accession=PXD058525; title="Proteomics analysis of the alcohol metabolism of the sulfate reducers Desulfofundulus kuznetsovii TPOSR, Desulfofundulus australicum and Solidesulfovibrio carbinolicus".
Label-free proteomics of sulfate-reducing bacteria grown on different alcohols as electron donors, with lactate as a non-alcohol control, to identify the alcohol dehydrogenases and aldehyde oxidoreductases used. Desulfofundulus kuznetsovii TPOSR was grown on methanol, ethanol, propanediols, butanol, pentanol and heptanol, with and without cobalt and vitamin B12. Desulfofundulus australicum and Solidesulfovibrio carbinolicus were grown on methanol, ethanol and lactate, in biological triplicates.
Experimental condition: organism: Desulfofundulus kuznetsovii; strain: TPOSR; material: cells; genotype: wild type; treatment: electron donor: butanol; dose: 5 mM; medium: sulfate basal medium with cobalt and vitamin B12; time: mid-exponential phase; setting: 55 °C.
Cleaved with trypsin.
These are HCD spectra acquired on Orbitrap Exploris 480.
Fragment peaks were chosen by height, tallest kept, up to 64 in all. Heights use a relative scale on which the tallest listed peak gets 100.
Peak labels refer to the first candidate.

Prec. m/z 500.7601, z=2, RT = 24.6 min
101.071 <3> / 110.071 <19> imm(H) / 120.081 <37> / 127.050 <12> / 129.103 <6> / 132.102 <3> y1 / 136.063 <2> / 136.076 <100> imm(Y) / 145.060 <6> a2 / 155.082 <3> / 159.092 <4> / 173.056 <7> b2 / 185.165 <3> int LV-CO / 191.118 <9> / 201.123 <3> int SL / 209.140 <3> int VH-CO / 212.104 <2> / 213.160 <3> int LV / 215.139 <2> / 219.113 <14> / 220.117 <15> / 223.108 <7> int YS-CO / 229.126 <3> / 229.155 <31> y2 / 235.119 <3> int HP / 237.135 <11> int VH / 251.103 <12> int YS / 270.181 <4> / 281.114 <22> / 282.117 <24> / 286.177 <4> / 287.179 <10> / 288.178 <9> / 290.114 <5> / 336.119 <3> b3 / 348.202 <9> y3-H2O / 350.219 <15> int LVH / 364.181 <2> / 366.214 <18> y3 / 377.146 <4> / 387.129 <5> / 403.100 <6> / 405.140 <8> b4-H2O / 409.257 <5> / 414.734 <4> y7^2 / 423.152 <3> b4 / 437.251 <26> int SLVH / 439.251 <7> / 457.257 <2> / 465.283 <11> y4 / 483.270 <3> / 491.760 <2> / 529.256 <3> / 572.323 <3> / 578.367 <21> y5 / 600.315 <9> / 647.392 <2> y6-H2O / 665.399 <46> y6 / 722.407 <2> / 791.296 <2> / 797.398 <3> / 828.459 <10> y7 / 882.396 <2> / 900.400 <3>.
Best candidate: GDYSLVHPL 99%
Chemical formula: C46H69N11O14
Share of listed intensity explained: 60%
Precursor neutral mass: 999.506 Da
Termini: one end was not made by the enzyme
Stretches of unproven order: G1-D2